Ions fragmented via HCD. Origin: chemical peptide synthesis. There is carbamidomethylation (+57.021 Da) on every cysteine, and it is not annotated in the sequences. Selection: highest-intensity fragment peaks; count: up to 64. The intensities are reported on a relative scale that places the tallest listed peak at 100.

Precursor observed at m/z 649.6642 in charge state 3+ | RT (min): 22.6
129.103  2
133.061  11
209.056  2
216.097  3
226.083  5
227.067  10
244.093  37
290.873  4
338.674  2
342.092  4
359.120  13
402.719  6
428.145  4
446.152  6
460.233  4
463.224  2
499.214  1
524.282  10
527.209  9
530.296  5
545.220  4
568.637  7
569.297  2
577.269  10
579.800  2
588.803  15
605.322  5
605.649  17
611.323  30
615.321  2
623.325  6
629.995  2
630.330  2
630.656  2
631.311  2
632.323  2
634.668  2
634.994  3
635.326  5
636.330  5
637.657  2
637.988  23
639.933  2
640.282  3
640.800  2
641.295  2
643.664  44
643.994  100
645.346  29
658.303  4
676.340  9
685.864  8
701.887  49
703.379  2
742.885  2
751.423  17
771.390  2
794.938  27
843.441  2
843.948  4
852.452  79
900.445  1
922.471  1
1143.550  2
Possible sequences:
#1 DQDSVLLEKDKVNNSSR (99%)
Modifications: none
Chemical formula: C79H135N25O32
Mass error: +0.1 ppm
Stretches of unproven order: N14-R17
Fragment matches: a2 (216.097), b2-H2O (226.083), b2-NH3 (227.067), b2 (244.093), y6(2+) (338.674), b3-NH3 (342.092), b3 (359.120), y7(2+) (402.719), b4-H2O (428.145), b4 (446.152), y8(2+) (460.233), y4 (463.224), y9(2+) (524.282), b5-H2O (527.209), y14(3+) (530.296), b5 (545.220), y15(3+) (568.637), y5 (577.269), y10-H2O(2+) (579.800), y10(2+) (588.803), y16(3+) (611.323), b11(2+) (636.330), precursor-H2O(3+) (643.664), precursor-NH3(3+) (643.994), y11(2+) (645.346), b6 (658.303), y6 (676.340), b12(2+) (685.864), y12(2+) (701.887), b13(2+) (742.885), y13(2+) (751.423), b7 (771.390), y14(2+) (794.938), y15-H2O(2+) (843.441), y15-H2O(2+) isotope (843.948), y15(2+) (852.452), b10 (1143.550)